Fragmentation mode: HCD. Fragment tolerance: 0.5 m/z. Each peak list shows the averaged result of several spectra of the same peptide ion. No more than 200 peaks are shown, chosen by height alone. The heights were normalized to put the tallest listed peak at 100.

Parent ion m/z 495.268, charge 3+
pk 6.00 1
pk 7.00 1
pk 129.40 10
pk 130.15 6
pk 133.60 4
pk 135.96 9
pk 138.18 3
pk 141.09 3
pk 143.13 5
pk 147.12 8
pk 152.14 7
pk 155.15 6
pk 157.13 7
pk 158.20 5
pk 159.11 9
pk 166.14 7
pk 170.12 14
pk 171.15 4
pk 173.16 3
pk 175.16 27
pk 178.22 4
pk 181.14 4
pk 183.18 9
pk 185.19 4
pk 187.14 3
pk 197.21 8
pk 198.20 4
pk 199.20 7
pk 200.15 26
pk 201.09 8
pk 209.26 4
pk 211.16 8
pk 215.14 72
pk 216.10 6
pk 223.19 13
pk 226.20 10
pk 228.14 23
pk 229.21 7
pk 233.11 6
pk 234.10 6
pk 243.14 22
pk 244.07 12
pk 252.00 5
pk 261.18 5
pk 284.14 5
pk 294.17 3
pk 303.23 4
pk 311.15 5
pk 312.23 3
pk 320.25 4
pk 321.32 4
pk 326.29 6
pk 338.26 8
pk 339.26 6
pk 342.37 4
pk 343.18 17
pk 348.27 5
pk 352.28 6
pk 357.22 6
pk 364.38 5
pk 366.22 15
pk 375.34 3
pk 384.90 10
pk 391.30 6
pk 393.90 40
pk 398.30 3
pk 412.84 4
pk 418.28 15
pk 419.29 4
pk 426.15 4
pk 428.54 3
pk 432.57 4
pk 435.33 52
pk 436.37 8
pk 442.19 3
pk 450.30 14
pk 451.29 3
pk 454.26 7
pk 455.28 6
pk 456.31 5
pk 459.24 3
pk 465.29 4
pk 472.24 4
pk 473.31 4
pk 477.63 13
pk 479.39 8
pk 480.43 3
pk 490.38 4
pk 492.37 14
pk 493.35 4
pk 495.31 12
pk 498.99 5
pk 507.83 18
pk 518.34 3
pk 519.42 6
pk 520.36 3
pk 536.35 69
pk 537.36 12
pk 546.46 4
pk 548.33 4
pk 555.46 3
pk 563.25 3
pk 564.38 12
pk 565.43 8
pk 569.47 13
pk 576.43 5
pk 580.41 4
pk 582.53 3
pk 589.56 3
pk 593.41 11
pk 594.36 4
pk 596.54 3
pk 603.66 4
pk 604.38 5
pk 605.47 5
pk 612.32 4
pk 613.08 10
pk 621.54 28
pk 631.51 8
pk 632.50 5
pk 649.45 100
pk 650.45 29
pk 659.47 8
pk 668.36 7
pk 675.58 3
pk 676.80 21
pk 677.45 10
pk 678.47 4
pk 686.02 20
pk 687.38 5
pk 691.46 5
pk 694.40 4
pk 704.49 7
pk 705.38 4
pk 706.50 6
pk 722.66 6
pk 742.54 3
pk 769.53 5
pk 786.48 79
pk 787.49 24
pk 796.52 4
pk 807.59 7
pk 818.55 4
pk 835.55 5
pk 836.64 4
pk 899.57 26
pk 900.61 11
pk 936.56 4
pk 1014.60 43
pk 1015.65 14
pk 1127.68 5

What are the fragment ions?
175.16 (y1); 338.26 (y2); 435.33 (y3); 536.35 (y4); 649.45 (y5); 786.48 (y6); 393.90 (y6++); 899.57 (y7); 450.30 (y7++); 1014.60 (y8); 507.83 (y8++); 1127.68 (y9); 564.38 (y9++); 621.54 (y10++); 686.02 (y11++); 243.14 (b2); 357.22 (b3); 835.55 (b7); 518.34 (y4-H2O); 384.90 (y6-H2O++); 215.14 (a2); 418.28 (b7++ or y3-NH3); 436.37 (y3 iso1); 537.36 (y4 iso1); 650.45 (y5 iso1); 787.49 (y6 iso1); 900.61 (y7 iso1); 1015.65 (y8 iso1)

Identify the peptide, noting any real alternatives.
  LENLDLHLTPYR	near certain, 99%